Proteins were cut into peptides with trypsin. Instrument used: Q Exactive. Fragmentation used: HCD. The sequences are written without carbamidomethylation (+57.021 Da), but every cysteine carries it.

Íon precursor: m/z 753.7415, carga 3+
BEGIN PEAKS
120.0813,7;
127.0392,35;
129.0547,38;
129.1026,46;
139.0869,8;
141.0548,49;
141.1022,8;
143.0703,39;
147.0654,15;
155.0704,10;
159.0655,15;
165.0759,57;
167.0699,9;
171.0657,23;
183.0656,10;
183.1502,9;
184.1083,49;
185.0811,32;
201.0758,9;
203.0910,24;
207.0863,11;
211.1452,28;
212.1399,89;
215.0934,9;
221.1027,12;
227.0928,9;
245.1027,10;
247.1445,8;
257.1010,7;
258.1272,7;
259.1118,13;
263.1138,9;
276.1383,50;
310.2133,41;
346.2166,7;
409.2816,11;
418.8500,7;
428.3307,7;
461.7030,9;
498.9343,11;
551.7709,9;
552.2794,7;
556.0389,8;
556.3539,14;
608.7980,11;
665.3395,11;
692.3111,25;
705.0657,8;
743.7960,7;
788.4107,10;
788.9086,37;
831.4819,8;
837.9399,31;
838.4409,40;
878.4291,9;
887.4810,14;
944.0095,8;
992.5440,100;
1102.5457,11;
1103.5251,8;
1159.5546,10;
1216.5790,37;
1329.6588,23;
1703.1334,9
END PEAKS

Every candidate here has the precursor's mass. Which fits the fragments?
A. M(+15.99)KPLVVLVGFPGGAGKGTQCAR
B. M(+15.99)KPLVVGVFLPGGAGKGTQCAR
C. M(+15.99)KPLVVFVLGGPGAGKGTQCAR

The answer is C.

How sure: 99%
Annotated peaks: y6 692.31; y11 1102.55; y11^2 551.77; y12 +G 1159.55; y13 +G 1216.58; y13^2 608.80; y14 +L 1329.66; y14^2 665.34; y16^2 +FV 788.41; y17^2 +V 837.94; y18^2 +V 887.48; y19^2 +L 944.01; y20^2 +P 992.54; b2 +M(+15.99)K 276.14; b7 831.48; b2-CH4SO 212.14; b2-H2O 258.13; b2-NH3 259.11; internal-PLV 310.21; internal-PLVV 409.28; internal-PLVVF 556.35; immonium F 120.08; y17^2 13C 838.44